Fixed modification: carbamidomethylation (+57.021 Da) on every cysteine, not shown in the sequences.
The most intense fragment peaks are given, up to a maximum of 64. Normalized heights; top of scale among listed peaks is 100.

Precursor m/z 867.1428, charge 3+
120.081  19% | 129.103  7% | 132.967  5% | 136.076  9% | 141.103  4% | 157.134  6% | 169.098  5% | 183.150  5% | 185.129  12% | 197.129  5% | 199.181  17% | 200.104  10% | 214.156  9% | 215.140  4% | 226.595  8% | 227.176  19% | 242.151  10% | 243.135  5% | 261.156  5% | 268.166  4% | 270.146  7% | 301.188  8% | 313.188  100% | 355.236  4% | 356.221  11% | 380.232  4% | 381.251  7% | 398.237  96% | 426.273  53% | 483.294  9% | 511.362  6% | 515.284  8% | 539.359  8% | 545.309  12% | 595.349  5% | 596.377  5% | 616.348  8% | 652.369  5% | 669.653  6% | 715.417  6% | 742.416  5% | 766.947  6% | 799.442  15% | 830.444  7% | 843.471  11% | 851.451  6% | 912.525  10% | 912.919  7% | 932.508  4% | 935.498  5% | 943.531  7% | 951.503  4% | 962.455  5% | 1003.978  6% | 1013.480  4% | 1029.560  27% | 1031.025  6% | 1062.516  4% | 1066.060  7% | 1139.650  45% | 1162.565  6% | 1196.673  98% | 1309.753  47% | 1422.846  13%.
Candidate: LLELASATDPTVLDKLCASLNINK
Confidence in the match: 90%
Other candidates: n/a
PTMs: only the fixed ones; Elemental formula: C113H195N29O38S; Theoretical neutral mass: 2598.3939 Da; Mass error: +4.9 ppm; From protein: Protein THYLAKOID FORMATION 1, chloroplastic (THF1, Q9SKT0); Protein positions: 210-233; Species: Arabidopsis thaliana; Neutral mass: 2598.407 Da
Fragment annotation:
ion	m/z
y2	261.156
y5^2	301.188
y15^2	843.471
y17^2	951.503
y20^2	1066.060
b2	227.176
b3	356.221
y1-H2O	129.103
y7-NH3	742.416
a2	199.181

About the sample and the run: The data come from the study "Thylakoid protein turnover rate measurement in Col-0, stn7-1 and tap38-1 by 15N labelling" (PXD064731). Sample: Arabidopsis thaliana. Digestion was done with trypsin. The mass spectrometer used was Orbitrap Exploris 240, with HCD as the fragmentation method.